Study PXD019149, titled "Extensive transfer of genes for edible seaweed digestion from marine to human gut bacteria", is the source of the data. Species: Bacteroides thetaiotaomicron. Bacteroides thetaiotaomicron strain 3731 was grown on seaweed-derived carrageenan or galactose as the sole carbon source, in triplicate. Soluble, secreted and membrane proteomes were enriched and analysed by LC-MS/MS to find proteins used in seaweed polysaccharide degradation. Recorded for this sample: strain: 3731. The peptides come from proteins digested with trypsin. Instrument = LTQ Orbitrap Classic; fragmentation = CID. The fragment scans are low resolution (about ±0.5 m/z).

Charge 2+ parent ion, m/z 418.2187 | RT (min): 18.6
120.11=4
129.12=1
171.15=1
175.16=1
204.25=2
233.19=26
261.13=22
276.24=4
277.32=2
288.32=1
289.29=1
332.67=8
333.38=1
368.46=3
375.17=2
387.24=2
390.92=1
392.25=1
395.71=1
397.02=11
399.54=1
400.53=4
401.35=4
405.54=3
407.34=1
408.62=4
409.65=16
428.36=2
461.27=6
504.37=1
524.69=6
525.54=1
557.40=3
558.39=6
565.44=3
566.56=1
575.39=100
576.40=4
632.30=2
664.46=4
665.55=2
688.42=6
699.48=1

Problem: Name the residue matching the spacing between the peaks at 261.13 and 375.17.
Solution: With a residue mass of 114.04, asparagine (N) matches the gap of 114.04.

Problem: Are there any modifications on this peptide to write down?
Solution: None.

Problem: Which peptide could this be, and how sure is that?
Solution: FLNEQGK (99%)

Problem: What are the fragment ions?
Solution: {"y2": 204.25, "a2": 233.19, "b2": 261.13, "b3": 375.17, "y4": 461.27, "y5-H2O": 557.40, "y5-NH3": 558.39, "y5": 575.39, "y5 13C": 576.40, "y6": 688.42}

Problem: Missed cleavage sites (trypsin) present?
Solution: No.

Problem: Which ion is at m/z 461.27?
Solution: m/z 461.27: y4, the last 4 residues (EQGK), charge 1+.

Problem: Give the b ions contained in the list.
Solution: b2 and b3.